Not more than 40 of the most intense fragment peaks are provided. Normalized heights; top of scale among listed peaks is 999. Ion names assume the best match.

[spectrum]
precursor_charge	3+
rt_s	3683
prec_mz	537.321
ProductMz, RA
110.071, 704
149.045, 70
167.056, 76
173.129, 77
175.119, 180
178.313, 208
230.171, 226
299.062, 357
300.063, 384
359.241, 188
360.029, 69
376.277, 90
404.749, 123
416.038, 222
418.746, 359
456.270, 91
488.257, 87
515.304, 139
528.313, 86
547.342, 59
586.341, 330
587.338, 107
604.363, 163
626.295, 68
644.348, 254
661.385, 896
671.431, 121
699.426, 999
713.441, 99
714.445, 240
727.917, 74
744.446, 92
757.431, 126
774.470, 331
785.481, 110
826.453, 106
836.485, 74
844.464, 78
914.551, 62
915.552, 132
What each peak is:
  376.28 y1 +K[+229.1629]
  547.34 y3 +GN
  604.36 y4 +G
  661.39 y5 +G
  774.47 y6 +I
  456.27 y7^2 +H
  515.30 b3 +[+229.1629]-IGD
  586.34 b4 +A
  699.43 b5 +L
  836.49 b6 +H
  418.75 b6^2
  587.34 y4-NH3
  671.43 a5
  110.07 Imm-H
  230.17 intact tag
Candidate peptides:
- [+229.1629]-IGDALHIGGGNK[+229.1629] [almost certain, 99%]
Mods: a TMT 6/10/11-plex tag on the N-terminus and a TMT 6/10/11-plex tag on K12; Chemical formula: C65[13C]8H122N18[15N]2O20; Theoretical neutral mass: 1608.9353 Da; Bonds covered: 8 of 11; Protein: Dehydrin HIRD11 (HIRD11, Q9SLJ2); Protein positions: 8-19; Order not fixed by the main ion series: I1-D3, G10-N11

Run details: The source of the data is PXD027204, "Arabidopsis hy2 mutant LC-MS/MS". Source species: Arabidopsis thaliana. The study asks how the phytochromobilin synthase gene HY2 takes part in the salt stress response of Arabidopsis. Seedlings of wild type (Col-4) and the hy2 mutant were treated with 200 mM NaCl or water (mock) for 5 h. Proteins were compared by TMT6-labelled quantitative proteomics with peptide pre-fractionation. The sample: strain: Col-4; material: seedlings; genotype: wild type; medium: half-strength Murashige and Skoog, 1% sucrose, agar; fraction: 5. The digestion used trypsin. Setup: Orbitrap Fusion Lumos, HCD.